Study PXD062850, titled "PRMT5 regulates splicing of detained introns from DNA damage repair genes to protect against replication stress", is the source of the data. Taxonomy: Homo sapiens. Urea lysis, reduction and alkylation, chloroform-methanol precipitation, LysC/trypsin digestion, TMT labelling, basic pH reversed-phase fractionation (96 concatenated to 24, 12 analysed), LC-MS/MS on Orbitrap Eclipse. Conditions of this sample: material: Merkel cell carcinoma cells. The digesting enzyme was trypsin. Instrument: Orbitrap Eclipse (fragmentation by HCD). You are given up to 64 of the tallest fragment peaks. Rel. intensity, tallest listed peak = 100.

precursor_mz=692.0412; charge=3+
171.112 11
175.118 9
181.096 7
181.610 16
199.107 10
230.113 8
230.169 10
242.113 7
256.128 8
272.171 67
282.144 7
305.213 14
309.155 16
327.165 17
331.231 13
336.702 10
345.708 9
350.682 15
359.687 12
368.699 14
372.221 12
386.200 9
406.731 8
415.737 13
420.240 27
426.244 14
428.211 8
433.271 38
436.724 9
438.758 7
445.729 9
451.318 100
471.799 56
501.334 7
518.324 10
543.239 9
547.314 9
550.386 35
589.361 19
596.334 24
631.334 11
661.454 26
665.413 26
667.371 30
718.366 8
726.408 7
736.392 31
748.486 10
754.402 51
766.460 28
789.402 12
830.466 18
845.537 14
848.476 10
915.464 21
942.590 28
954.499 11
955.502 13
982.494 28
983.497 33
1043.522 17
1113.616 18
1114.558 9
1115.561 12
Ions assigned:
256.128	internal-ASP
305.213	whole tag
309.155	internal-PTQ-H2O
327.165	internal-PTQ
428.211	internal-PTQT
433.271	b1
438.758	y5-H2O 2+
451.318	y1
543.239	internal-PTQTD
550.386	y2
596.334	b2
665.413	y3
667.371	b3
726.408	a4
736.392	b4-H2O
754.402	b4
766.460	y4
954.499	a6
982.494	b6
983.497	b6 M+1
Assignment: [+304.2071]-QYASPMPTQTDVK[+304.2071]
Probability: 0.99
Next best: none found
Elemental formula: C79[13C]14H150N18[15N]4O28S
Calculated monoisotopic mass: 2073.1062 Da
Error: -2.1 ppm
Bonds covered: 9 of 12
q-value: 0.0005
Protein match: EH domain-binding protein 1 (EHBP1, Q8NDI1)
Location: 123-135
Neutral mass: 2073.102 Da
Order taken from the database: P5-M6, P7-Q9